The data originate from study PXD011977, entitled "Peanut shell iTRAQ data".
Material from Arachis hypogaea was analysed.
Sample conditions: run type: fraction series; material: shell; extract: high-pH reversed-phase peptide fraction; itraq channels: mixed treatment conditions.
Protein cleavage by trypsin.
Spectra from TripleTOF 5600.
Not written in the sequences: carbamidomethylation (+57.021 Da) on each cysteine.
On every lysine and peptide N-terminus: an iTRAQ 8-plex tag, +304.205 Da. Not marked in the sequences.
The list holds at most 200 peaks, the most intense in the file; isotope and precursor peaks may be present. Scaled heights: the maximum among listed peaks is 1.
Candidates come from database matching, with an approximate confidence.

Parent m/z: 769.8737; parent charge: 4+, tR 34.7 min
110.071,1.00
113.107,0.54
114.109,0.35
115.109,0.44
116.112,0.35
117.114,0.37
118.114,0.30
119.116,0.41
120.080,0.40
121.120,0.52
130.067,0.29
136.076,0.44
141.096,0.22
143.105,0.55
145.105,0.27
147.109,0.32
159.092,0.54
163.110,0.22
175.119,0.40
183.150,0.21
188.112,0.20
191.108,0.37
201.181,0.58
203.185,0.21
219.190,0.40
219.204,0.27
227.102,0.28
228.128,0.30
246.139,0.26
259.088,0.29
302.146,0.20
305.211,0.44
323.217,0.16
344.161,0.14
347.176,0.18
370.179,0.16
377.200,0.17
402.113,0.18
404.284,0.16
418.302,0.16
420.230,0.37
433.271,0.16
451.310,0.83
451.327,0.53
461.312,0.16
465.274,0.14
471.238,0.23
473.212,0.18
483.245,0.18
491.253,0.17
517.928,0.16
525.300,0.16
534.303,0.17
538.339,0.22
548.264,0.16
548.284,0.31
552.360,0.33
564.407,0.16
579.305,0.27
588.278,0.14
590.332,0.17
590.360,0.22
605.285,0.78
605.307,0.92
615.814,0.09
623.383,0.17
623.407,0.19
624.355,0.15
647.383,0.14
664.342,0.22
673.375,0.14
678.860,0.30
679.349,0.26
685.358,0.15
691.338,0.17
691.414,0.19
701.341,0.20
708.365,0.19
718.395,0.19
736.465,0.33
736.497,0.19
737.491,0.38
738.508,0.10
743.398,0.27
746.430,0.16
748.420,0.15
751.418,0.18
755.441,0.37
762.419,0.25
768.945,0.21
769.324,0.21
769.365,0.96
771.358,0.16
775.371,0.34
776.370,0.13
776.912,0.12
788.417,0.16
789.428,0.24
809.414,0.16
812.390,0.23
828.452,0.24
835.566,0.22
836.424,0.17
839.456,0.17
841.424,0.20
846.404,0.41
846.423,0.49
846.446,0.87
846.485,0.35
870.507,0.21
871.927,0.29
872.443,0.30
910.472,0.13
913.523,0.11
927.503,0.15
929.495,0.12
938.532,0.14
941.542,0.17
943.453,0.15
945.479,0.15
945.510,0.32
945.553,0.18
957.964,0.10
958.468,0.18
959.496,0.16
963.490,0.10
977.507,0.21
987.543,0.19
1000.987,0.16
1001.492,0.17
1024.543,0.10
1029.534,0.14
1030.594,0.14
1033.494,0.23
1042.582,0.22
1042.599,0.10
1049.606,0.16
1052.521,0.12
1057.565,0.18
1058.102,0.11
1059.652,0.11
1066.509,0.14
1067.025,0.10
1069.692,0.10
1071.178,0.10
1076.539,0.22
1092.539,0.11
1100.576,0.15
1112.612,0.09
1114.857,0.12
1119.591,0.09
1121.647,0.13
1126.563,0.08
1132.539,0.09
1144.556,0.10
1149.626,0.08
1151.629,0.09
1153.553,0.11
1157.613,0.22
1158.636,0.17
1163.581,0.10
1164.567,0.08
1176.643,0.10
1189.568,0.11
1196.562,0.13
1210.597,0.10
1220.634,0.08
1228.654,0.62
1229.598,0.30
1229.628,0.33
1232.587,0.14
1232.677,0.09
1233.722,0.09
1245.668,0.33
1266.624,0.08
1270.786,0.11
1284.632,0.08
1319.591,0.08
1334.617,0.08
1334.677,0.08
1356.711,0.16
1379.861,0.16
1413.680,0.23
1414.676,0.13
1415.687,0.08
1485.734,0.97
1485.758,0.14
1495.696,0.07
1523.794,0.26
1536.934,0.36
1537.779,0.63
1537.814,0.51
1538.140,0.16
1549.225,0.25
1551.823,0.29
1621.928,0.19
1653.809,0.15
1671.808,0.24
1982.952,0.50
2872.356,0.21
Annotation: 110.071 immonium H, 113.107 tag reporter, 114.109 tag reporter, 115.109 tag reporter, 116.112 tag reporter, 117.114 tag reporter, 118.114 tag reporter, 119.116 tag reporter, 121.120 tag reporter, 159.092 immonium W, 175.119 y1, 305.211 cleaved tag, 491.253 y4, 548.284 y5, 579.305 b8²⁺, 588.278 y6-NH3, 605.307 y6, 673.375 b4-H2O, 678.860 b10²⁺, 718.395 y7, 789.428 y8, 828.452 b5, 836.424 b12²⁺, 846.446 y9, 871.927 b13²⁺, 927.503 y10-H2O, 941.542 b6, 945.510 y10, 1000.987 b17²⁺, 1001.492 b17²⁺+i, 1042.582 b7, 1066.509 b18²⁺, 1076.539 y11, 1144.556 b20²⁺, 1157.613 b8, 1163.581 y12, 1228.654 b9, 1284.632 b24-H2O²⁺, 1334.677 y15, 1356.711 b10, 1485.734 b11, 1653.809 b12-H2O, 1671.808 b12, 1982.952 b17-H2O
Sequence: DAVTHLTDAQEWAGGGSMVGALGGSTQR (99%)
Calculated mass: 3075.4987 Da; Precursor error: -10.7 ppm; Cleavages seen: 19 of 27; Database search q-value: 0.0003; Observed mass: 3075.466 Da